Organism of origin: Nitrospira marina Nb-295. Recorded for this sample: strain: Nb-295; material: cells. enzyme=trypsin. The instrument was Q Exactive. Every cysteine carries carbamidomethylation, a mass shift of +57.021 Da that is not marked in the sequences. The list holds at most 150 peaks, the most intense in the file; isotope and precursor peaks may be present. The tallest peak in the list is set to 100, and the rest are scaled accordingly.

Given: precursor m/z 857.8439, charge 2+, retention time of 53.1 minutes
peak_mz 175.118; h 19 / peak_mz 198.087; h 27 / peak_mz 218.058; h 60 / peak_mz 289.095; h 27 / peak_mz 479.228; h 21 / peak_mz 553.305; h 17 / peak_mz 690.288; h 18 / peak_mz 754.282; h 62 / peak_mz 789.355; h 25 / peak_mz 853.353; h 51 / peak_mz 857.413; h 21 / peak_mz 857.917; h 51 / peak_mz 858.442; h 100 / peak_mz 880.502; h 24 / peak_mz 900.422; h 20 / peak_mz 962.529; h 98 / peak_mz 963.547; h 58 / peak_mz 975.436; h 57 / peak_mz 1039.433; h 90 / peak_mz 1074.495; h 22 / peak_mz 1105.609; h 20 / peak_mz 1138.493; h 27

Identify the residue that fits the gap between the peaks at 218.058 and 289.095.
The gap is 71.037, which matches alanine (A), residue mass 71.037.

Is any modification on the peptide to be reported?
Yes. What should be reported: oxidation on M12.

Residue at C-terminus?
K, that is, lysine.

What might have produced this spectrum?
GCAQCVWVCDNM[+15.9949]AK
Estimated confidence: 0.99

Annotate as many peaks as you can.
218.058,b2
289.095,b3
479.228,y4
690.288,y6-CH4SO
754.282,y6
789.355,y7-CH4SO
853.353,y7
975.436,y8-CH4SO
1039.433,y8
1074.495,y9-CH4SO
1138.493,y9

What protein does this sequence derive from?
2-oxoglutarate:ferredoxin oxidoreductase, epsilon subunit (forE, A0A0K2G817, Nitrospira moscoviensis), residues 56 to 69; number of other genes with the same peptide: 2.